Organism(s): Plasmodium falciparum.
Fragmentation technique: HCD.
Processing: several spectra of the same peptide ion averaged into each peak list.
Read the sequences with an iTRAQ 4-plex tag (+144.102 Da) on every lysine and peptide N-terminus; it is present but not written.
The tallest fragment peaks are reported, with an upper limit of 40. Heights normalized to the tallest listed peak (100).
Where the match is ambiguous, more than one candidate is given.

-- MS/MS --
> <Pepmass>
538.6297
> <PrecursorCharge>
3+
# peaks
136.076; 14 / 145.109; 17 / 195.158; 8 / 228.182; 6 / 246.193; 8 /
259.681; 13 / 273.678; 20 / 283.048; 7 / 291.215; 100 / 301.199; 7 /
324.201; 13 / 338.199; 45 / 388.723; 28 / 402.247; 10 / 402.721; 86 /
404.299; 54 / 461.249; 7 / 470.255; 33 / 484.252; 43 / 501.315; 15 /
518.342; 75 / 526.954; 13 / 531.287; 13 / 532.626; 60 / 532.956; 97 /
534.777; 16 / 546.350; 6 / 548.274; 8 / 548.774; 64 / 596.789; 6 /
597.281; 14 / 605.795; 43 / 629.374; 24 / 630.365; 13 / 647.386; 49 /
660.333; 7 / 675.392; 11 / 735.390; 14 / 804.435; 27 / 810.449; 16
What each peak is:
136.076,imm(Y)
145.109,whole tag
273.678,b2 2+
291.215,y1
338.199,b3 2+
402.721,b4 2+
404.299,y2
484.252,b5 2+
501.315,y3-NH3
518.342,y3
532.626,parent-H2O 3+
532.956,parent-NH3 3+
546.350,b2
548.774,b6 2+
596.789,b7-H2O 2+
597.281,b7-NH3 2+
605.795,b7 2+
629.374,y4-H2O
630.365,y4-NH3
647.386,y4
675.392,b3
804.435,b4
810.449,y5
Putative peptide: KEEEYENIK (high, 99%)
Modifications: only the fixed ones | Chemical formula: C63[13C]9H116N15[15N]3O23 | Theoretical neutral mass: 1612.8674 Da | Bond coverage: 7 of 8 | Residues whose order the peaks leave open: K1-E2